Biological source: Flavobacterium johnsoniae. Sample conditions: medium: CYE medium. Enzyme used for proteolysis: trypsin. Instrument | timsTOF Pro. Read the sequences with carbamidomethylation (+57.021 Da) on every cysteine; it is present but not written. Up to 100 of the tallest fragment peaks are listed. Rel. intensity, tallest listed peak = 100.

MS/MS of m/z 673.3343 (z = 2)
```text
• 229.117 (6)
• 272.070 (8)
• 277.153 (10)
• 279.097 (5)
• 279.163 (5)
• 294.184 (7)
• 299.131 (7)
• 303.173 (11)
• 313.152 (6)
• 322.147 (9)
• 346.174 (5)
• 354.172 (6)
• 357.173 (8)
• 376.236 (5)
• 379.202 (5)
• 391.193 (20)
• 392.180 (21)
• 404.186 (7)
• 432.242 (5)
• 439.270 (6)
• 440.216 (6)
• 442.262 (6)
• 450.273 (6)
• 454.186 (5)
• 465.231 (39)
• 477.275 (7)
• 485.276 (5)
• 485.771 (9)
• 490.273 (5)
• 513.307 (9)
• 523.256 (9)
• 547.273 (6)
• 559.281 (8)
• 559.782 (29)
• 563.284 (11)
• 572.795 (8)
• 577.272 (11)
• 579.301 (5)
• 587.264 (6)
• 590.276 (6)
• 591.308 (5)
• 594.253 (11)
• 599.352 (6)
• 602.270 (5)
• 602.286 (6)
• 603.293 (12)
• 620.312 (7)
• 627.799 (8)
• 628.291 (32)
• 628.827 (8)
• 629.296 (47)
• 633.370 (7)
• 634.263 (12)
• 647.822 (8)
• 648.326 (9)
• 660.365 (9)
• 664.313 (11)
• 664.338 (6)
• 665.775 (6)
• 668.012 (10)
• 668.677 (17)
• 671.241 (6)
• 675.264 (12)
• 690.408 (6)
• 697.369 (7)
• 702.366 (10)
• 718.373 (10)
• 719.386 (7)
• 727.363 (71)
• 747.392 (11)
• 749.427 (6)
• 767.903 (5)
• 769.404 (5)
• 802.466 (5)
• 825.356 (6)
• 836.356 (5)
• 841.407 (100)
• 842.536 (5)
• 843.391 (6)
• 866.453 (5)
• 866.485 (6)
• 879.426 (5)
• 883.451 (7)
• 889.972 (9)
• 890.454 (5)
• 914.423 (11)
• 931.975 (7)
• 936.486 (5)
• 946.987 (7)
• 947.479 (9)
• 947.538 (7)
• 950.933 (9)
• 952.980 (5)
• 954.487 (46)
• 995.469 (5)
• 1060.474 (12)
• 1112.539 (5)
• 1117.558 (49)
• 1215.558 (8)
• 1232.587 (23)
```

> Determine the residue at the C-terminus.
Lysine [K].

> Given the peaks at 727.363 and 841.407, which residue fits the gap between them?
It works out to 114.044, which fits asparagine (N) (residue mass 114.043).

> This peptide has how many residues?
12 residues.

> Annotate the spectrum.
  465.23 y5
  628.29 y6
  727.36 y7
  841.41 y8
  954.49 y9
  1117.56 y10
  559.28 y10^2
  1232.59 y11
  229.12 b2
  392.18 b3
  718.37 b6
  1112.54 b10
  936.49 y9-18
  1215.56 y11-17
  602.29 b5-17
  664.34 p-18^2

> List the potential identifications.
IDYINVYSGSSK
Estimated confidence: 99%

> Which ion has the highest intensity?
m/z 841.407 = y8; the last 8 residues (NVYSGSSK), charge 1+.

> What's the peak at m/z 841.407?
The peak at m/z 841.407 is the ion y8, which here means the last 8 residues (NVYSGSSK), charge 1+.

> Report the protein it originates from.
Glutamine cyclotransferase (Fjoh_4569, A5FB48), residues 254 to 265.